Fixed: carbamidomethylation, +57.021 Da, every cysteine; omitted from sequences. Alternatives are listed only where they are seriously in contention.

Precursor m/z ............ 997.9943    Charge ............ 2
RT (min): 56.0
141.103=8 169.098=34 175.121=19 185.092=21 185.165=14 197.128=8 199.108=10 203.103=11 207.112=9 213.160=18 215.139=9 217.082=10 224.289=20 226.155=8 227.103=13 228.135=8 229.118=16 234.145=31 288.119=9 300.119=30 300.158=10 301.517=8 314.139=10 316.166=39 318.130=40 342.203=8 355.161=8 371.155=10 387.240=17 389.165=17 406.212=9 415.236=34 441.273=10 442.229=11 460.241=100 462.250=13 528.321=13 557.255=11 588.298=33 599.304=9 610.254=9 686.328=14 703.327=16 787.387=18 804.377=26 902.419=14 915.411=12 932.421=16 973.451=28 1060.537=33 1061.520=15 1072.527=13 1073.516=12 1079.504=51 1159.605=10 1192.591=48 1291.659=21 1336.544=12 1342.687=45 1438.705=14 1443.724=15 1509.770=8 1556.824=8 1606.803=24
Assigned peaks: 234.145 y2, 460.241 y4, 588.298 y6, 703.327 y7, 804.377 y8, 932.421 y9, 1079.504 y10, 1192.591 y11, 1291.659 y12, 1438.705 y13, 1509.770 y14, 1606.803 y15, 203.103 b2, 318.130 b3, 389.165 b4, 557.255 b6, 442.229 y4-H2O, 915.411 y9-NH3, 185.092 b2-H2O, 300.119 b3-H2O, 371.155 b4-H2O, 141.103 int(AP-CO), 169.098 int(AP), 185.165 int(VI-CO), 199.108 int(PE-CO), 213.160 int(VI), 217.082 int(TD), 227.103 int(PE), 288.119 int(TDA), 316.166 int(PAF), 355.161 int(DAPA), 415.236 int(PAFV), 528.321 int(PAFVI)
Candidates:
1) TTDAPAFVIFQTDGAPESK, 99%
Modifications: none | Molecular formula: C89H135N21O31 | Theoretical neutral mass: 1993.9633 Da | Error: +5.4 ppm | Explained intensity: 63% | Bonds covered: 14 of 18 | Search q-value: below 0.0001
Likely co-fragmented peptide: SDTKFESHCGWPSFYDPKDTDAVELVADTSHGMVR/4 at m/z 996.95, with 175.121 y1, 462.250 y4, 787.387 y7, 902.419 y8, 973.451 y9, 1072.527 y10

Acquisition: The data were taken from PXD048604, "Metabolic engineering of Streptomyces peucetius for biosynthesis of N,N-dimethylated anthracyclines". The sample was taken from Streptomyces peucetius subsp. caesius. The digest was prepared with trypsin. The spectra come from Q Exactive HF, and fragmentation was by HCD.